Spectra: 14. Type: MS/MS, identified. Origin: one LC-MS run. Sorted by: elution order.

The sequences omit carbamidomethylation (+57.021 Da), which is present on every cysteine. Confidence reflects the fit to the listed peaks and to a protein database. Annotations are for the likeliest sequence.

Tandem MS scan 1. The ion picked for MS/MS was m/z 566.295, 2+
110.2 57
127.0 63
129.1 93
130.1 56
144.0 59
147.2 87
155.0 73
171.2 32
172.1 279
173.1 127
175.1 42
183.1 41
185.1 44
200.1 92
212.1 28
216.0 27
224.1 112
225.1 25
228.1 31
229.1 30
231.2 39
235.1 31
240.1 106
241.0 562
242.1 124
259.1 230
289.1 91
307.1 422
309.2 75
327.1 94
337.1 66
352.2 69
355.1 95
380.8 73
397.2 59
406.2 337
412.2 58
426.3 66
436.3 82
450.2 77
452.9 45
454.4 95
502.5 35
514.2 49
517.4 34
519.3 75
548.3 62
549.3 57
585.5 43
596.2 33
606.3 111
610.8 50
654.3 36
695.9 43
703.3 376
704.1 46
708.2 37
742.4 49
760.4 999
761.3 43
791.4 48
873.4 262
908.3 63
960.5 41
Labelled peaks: 147.2 = y1; 307.1 = y2; 406.2 = y3; 519.3 = y4; 606.3 = y5; 703.3 = y6; 352.2 = y6++; 760.4 = y7; 380.8 = y7++; 873.4 = y8; 960.5 = y9; 172.1 = b2; 259.1 = b3; 129.1 = y1-H2O; 289.1 = y2-H2O; 742.4 = y7-H2O; 155.0 = b2-NH3; 241.0 = b3-H2O; 355.1 = b4-NH3; 412.2 = b5-NH3; 596.2 = b7-NH3; 144.0 = a2; 231.2 = a3; 761.3 = y7 isotope
Rank 1: NGSIGPSIVCK (prob. 0.99)
Measured neutral mass: 1130.575 Da
Stretches of unproven order: N1-G2

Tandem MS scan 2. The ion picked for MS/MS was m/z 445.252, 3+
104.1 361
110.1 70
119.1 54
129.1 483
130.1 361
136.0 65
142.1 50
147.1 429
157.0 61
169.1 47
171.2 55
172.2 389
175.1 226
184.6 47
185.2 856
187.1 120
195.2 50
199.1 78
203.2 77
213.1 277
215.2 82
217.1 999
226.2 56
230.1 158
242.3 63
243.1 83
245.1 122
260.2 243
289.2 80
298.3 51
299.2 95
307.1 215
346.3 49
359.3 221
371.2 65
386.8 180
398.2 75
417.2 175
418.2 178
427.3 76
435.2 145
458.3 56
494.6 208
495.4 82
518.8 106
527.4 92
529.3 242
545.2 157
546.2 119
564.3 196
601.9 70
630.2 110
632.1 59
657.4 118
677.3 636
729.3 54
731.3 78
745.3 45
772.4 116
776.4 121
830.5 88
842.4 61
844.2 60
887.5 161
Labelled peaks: 147.1 = y1; 260.2 = y2; 359.3 = y3; 458.3 = y4; 529.3 = y5; 657.4 = y6; 772.4 = y7; 386.8 = y7++; 887.5 = y8; 545.2 = y10++; 601.9 = y11++; 245.1 = b2; 346.3 = b3; 677.3 = b6; 129.1 = y1-H2O; 243.1 = y2-NH3; 435.2 = y8-H2O++; 217.1 = a2; 104.1 = immonium M
Rank 1: MLTTDDKAVVLK (prob. 0.99)
Measured neutral mass: 1332.734 Da
Stretches of unproven order: none

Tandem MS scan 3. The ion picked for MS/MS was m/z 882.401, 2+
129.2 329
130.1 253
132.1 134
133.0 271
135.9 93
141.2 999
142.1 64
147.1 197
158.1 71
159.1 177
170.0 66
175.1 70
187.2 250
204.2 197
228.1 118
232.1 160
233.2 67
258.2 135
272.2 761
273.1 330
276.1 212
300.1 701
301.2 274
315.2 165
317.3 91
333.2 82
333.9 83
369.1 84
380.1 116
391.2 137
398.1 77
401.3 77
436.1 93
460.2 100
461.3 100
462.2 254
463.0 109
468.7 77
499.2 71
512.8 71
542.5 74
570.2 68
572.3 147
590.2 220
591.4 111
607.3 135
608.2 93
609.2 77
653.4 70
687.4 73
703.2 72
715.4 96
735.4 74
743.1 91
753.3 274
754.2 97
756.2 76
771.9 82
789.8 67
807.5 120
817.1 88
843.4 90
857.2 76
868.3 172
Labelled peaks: 147.1 = y1; 276.1 = y2; 391.2 = y3; 462.2 = y4; 590.2 = y5; 753.3 = y6; 868.3 = y7; 300.1 = b2; 460.2 = b3; 129.2 = y1-H2O; 572.3 = y5-H2O; 735.4 = y6-H2O; 272.2 = a2; 135.9 = immonium Y; 159.1 = immonium W; 463.0 = y4 isotope; 591.4 = y5 isotope; 754.2 = y6 isotope
Rank 1: LWCATTYDYKADEK (prob. 0.99)
Measured neutral mass: 1762.787 Da
Stretches of unproven order: L1-W2, A4-Y7

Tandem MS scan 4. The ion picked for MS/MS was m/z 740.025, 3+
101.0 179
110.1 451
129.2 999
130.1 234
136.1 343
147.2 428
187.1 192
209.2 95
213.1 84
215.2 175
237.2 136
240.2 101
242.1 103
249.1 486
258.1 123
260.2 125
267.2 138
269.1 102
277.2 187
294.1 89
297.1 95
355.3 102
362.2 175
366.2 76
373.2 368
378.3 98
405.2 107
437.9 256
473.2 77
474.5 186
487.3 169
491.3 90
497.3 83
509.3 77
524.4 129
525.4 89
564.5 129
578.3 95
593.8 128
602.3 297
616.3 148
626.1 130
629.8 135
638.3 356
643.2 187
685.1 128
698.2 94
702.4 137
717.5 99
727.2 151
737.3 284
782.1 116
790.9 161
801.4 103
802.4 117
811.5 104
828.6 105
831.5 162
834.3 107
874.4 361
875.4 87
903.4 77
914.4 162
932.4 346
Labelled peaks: 147.2 = y1; 362.2 = y3; 491.3 = y4; 638.3 = y5; 737.3 = y6; 874.4 = y7; 437.9 = y7++; 593.8 = y10++; 277.2 = b2; 405.2 = b3; 802.4 = b6; 903.4 = b7; 616.3 = b10++; 790.9 = b13++; 129.2 = y1-H2O; 258.1 = y2-NH3; 473.2 = y4-H2O; 249.1 = a2; 110.1 = immonium H; 136.1 = immonium Y; 875.4 = y7 isotope
Rank 1: LYQEHMTEAQIHVFESQK (prob. 0.99)
Measured neutral mass: 2217.053 Da
Stretches of unproven order: L1-Y2, E4-M6, A9-Q10, S16-Q17

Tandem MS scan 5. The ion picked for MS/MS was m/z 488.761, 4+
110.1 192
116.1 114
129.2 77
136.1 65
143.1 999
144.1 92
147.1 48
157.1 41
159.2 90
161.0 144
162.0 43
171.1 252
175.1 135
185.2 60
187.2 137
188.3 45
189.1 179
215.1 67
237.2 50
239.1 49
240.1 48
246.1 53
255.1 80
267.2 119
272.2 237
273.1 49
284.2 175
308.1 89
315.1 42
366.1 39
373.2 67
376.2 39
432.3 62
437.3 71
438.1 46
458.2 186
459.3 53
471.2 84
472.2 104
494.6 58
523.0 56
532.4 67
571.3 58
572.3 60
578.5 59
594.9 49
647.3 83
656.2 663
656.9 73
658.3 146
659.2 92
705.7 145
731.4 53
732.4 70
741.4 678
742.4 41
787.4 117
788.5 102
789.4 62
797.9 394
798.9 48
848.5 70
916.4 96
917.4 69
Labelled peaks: 175.1 = y1; 272.2 = y2; 458.2 = y3; 571.3 = y4; 658.3 = y5; 787.4 = y6; 916.4 = y7; 656.2 = y10++; 705.7 = y11++; 741.4 = y12++; 797.9 = y13++; 171.1 = b2; 472.2 = b5; 157.1 = y1-H2O; 255.1 = y2-NH3; 143.1 = a2; 110.1 = immonium H; 159.2 = immonium W; 459.3 = y3 isotope; 917.4 = y7 isotope
Rank 1: AVSTIAVHEKEESLWPR (prob. 0.99)
Measured neutral mass: 1951.015 Da
Stretches of unproven order: A1-V2, S3-T4, H8-K10

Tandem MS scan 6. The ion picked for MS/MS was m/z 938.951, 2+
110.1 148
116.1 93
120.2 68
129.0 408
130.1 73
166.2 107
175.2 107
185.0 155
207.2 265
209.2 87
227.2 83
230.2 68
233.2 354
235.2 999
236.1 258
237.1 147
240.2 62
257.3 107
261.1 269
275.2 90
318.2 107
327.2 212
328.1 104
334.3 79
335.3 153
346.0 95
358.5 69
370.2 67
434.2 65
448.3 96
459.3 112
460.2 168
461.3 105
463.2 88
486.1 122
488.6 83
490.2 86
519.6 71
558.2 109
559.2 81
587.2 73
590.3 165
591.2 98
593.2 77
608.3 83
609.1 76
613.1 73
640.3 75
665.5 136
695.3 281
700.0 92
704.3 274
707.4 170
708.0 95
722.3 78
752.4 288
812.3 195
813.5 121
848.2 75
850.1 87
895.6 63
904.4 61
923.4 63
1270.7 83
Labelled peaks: 275.2 = y2; 665.5 = y5; 812.3 = y6; 752.4 = y13++; 261.1 = b2; 608.3 = b5; 707.4 = b6; 129.0 = y1-H2O; 257.3 = y2-H2O; 590.3 = b5-H2O; 233.2 = a2; 346.0 = a3; 110.1 = immonium H; 120.2 = immonium F; 813.5 = y6 isotope
Rank 1: EMLPHVGVSDFCETKK (prob. 0.99)
Measured neutral mass: 1875.887 Da
Stretches of unproven order: E1-M2, P4-H5, G7-D10, C12-T14

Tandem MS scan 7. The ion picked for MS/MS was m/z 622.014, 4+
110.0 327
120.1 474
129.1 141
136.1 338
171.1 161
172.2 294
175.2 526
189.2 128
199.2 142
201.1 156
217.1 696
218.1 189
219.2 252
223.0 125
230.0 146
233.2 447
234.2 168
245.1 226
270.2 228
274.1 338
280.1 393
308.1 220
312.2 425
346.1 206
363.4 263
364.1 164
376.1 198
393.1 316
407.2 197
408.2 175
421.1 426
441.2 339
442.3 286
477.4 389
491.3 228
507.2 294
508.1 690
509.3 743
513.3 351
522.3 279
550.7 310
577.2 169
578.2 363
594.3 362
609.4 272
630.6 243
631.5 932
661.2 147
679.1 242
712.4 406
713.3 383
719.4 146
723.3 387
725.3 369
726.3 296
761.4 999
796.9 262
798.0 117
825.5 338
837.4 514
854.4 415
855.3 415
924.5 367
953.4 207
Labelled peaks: 175.2 = y1; 312.2 = y2; 441.2 = y3; 578.2 = y4; 725.3 = y5; 363.4 = y5++; 854.4 = y6; 953.4 = y7; 477.4 = y7++; 550.7 = y8++; 712.4 = y10++; 245.1 = b2; 507.2 = b4; 661.2 = b6-H2O; 217.1 = a2; 364.1 = a3; 110.0 = immonium H; 120.1 = immonium F; 136.1 = immonium Y
Rank 1: MIM[Oxidation]DTAGNDPYCFVEFHEHR (prob. 0.85); else M[Oxidation]IMDTAGNDPYCFVEFHEHR (prob. 0.15)
Localization is not certain.
Measured neutral mass: 2484.027 Da
Stretches of unproven order: M1-I2, M3-D4, T5-P10, Y11-C12

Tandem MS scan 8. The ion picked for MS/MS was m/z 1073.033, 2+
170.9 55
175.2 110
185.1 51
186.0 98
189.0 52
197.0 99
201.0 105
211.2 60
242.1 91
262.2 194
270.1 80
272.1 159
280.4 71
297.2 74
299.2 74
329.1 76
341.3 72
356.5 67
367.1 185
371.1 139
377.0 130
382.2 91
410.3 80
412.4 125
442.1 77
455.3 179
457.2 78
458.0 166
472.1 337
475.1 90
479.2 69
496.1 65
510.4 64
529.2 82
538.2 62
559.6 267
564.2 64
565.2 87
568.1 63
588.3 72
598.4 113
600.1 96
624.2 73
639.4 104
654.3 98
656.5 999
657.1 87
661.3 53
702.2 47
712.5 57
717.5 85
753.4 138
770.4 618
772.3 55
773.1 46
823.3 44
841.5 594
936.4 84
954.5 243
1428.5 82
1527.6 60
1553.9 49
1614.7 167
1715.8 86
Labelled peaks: 175.2 = y1; 262.2 = y2; 472.1 = y4; 559.6 = y5; 656.5 = y6; 770.4 = y7; 841.5 = y8; 954.5 = y9; 1428.5 = y13; 1527.6 = y14; 1614.7 = y15; 1715.8 = y16; 242.1 = b3; 329.1 = b4; 717.5 = b8; 455.3 = y4-NH3; 639.4 = y6-NH3; 753.4 = y7-NH3; 823.3 = y8-H2O; 412.4 = b5-H2O
Rank 1: AGISTTSVCEGQIANPSPISR (prob. 0.99)
Measured neutral mass: 2144.051 Da
Stretches of unproven order: A1-I3, C9-Q12, P18-I19

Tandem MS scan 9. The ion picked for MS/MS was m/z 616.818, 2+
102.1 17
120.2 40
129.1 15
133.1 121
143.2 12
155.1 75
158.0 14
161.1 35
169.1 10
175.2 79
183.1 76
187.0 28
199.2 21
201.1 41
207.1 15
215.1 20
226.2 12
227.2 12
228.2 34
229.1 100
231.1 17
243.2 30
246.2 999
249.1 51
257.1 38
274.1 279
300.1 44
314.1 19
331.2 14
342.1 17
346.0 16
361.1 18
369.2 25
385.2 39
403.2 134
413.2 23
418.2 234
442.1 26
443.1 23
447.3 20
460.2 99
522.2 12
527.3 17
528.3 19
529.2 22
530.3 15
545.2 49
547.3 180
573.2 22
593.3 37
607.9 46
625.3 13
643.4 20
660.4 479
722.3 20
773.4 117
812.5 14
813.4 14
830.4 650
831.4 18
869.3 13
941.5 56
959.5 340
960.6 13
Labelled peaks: 175.2 = y1; 418.2 = y4; 547.3 = y5; 660.4 = y6; 773.4 = y7; 830.4 = y8; 959.5 = y9; 403.2 = b3; 460.2 = b4; 573.2 = b5; 529.2 = y5-H2O; 643.4 = y6-NH3; 385.2 = b3-H2O; 442.1 = b4-H2O; 133.1 = a1; 246.2 = a2; 545.2 = a5; 274.1 = b2 or y2; 607.9 = precursor-H2O++; 831.4 = y8 isotope; 960.6 = y9 isotope
Rank 1: CLEGILEGSVR (prob. 0.99)
Measured neutral mass: 1231.621 Da
Stretches of unproven order: C1-L2, G8-V10

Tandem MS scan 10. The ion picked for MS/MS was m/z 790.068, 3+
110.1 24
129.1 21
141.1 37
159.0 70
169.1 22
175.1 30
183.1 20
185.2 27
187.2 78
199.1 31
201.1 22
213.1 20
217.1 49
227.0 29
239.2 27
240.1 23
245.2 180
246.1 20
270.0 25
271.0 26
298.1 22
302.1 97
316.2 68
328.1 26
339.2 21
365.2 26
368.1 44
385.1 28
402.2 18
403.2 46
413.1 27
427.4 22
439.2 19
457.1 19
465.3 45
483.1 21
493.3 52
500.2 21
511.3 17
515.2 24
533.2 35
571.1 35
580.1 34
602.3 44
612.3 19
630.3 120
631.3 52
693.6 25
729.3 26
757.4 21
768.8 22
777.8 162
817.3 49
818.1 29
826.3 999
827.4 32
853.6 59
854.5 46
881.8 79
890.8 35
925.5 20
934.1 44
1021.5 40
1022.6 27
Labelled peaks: 175.1 = y1; 402.2 = y4; 853.6 = y8; 693.6 = y14++; 777.8 = y16++; 826.3 = y17++; 934.1 = y19++; 187.2 = b2; 302.1 = b3; 169.1 = b2-H2O; 413.1 = b4-H2O; 159.0 = a2; 110.1 = immonium H
Rank 1: GEDEASEPPAGGLHPAPLQLGLGR (prob. 0.99)
Measured neutral mass: 2367.182 Da
Stretches of unproven order: G1-E2, E4-A5, S6-E7, P9-A10, G11-A16, P17-L20, G21-G23

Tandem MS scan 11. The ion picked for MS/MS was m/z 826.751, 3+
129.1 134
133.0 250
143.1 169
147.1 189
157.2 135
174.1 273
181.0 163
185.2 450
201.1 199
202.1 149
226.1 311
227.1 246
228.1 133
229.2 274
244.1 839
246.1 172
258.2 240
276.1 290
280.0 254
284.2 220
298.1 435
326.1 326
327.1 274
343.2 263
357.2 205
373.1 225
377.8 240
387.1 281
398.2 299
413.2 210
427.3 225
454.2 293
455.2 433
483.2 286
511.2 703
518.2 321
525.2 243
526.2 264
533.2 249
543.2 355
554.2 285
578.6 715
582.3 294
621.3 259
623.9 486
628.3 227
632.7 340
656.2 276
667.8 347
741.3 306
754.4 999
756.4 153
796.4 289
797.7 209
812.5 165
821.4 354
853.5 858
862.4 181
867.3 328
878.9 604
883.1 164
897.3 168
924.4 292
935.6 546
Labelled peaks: 147.1 = y1; 244.1 = y2; 357.2 = y3; 754.4 = y7; 377.8 = y7++; 413.2 = y8++; 185.2 = b2; 298.1 = b3; 796.4 = b7; 867.3 = b8; 578.6 = b10++; 226.1 = y2-H2O; 157.2 = a2; 621.3 = a6
Rank 1: LALVHDM[Oxidation]AECIVGDIAPADNIPK (prob. 0.90)
Measured neutral mass: 2477.231 Da
Stretches of unproven order: L1-A2, V4-M7, E9-C10, I11-I15, P17-N20

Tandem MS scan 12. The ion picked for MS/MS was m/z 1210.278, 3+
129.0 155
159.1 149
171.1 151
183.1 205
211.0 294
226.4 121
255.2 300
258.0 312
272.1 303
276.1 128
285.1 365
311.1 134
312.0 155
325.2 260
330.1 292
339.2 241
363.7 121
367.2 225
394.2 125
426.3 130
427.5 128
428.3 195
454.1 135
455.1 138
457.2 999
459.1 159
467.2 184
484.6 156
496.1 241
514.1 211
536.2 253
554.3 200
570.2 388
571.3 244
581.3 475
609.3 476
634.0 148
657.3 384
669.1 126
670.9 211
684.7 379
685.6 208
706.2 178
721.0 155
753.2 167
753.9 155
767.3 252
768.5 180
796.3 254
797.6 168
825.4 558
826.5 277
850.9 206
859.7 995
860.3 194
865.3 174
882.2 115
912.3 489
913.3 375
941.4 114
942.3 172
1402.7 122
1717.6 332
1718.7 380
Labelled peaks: 272.1 = y2; 457.2 = y4; 570.2 = y5; 657.3 = y6; 825.4 = y8; 912.3 = y9; 1717.6 = y17; 859.7 = y17++; 285.1 = b2; 496.1 = b4; 609.3 = b5; 942.3 = b8; 536.2 = b9++; 684.7 = b12++; 1402.7 = b27++; 1718.7 = b34-H2O++; 129.0 = a1; 767.3 = a7; 826.5 = y8 isotope
Rank 1: RQPNISVM[Oxidation]QSPLVGVTSTPGTGQSMFSPASIGQPR (prob. 0.85)
Measured neutral mass: 3627.812 Da
Stretches of unproven order: R1-Q2, P3-N4, S6-M8, S10-L12, V13-T18, P19-F26, P28-A29, G32-Q33, P34-R35

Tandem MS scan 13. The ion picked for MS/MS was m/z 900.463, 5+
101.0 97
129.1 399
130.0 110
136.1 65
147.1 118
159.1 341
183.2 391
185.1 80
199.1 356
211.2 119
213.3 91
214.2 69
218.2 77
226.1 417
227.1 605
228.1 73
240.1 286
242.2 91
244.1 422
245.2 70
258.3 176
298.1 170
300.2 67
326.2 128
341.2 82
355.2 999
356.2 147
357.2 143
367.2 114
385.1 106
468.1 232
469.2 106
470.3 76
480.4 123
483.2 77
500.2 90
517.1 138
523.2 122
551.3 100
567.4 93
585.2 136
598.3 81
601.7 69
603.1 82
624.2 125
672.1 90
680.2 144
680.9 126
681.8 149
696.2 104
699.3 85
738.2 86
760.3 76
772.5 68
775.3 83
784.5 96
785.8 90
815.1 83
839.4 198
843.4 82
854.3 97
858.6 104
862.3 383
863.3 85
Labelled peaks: 147.1 = y1; 775.3 = y6; 862.3 = y7; 355.2 = b3; 483.2 = b4; 242.2 = b4++; 129.1 = y1-H2O; 240.1 = b2-H2O; 258.3 = b2 or y2-H2O; 136.1 = immonium Y; 356.2 = b3 isotope; 863.3 = y7 isotope
Rank 1: EKPKPDFYIQDINAGLRDETEIPEQLVPISSLSEEQLEK (prob. 0.90)
Measured neutral mass: 4497.279 Da
Stretches of unproven order: E1-P3, P5-L32, E34-E38

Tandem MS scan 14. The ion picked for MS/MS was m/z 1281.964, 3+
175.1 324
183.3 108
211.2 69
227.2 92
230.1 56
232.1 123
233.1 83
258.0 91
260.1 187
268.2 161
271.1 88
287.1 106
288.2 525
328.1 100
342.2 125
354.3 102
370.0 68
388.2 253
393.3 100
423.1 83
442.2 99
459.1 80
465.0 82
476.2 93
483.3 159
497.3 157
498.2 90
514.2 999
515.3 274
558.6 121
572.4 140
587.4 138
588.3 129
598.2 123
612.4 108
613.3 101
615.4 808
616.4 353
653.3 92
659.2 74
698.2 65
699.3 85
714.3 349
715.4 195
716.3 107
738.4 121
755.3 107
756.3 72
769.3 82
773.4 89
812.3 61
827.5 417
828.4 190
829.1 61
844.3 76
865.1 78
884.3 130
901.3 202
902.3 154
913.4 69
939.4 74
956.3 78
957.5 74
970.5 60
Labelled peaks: 175.1 = y1; 288.2 = y2; 514.2 = y4; 615.4 = y5; 714.3 = y6; 827.5 = y7; 260.1 = b2; 388.2 = b3; 459.1 = b4; 230.1 = b4++; 587.4 = b5; 773.4 = b7; 901.3 = b8; 271.1 = y2-NH3; 497.3 = y4-NH3; 939.4 = y8-NH3; 370.0 = b3-H2O; 442.2 = b4-NH3; 698.2 = b6-H2O; 699.3 = b6-NH3; 755.3 = b7-H2O; 884.3 = b8-NH3; 232.1 = a2; 515.3 = y4 isotope; 616.4 = y5 isotope; 715.4 = y6 isotope; 828.4 = y7 isotope
Rank 1: CVQAQEGQLTTQGLMPLGSQESSDSLAAEIVTPEIR (prob. 0.90)
Measured neutral mass: 3842.870 Da
Stretches of unproven order: C1-V2, E6-G7, L9-E29, P33-E34

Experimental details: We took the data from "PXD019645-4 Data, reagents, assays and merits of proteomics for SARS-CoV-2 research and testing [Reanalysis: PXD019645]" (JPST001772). The proteins were cleaved with trypsin. Acquisition instrument: Orbitrap Fusion Lumos. The fragment scans are low resolution (about ±0.5 m/z).